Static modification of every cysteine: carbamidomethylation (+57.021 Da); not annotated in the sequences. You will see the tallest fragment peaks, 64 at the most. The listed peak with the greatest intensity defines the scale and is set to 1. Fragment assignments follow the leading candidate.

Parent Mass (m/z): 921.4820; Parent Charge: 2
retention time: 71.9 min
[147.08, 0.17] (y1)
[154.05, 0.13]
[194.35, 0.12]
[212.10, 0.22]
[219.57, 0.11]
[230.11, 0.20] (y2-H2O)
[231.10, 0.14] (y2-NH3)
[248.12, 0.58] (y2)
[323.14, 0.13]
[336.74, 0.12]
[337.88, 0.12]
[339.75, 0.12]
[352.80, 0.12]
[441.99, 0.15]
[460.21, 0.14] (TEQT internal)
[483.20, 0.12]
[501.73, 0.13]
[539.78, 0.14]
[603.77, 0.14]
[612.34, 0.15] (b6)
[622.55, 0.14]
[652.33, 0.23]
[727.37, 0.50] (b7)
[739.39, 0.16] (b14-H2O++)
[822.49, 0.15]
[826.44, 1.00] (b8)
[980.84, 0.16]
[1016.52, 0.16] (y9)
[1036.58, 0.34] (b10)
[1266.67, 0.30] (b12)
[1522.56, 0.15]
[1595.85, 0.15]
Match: VALRGDDVPLTEQTVTQ
How sure: 0.90
Modifications: none; Formula: C78H132N22O29; Theoretical neutral mass: 1840.9531 Da; Precursor error: -2.0 ppm; Bond coverage: 7 of 16; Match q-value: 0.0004; Source protein: Coatomer subunit zeta (COPZ1, A0A671X9N0); Position in protein: 170-186; Protein's organism: Sparus aurata

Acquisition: The sample was prepared from Sparus aurata. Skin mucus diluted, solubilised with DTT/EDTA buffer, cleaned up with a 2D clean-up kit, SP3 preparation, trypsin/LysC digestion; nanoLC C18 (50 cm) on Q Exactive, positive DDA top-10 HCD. Recorded for this sample: material: skin mucus; treatment: hypoxia. The protein sample was treated with trypsin for digestion. Measured on Q Exactive.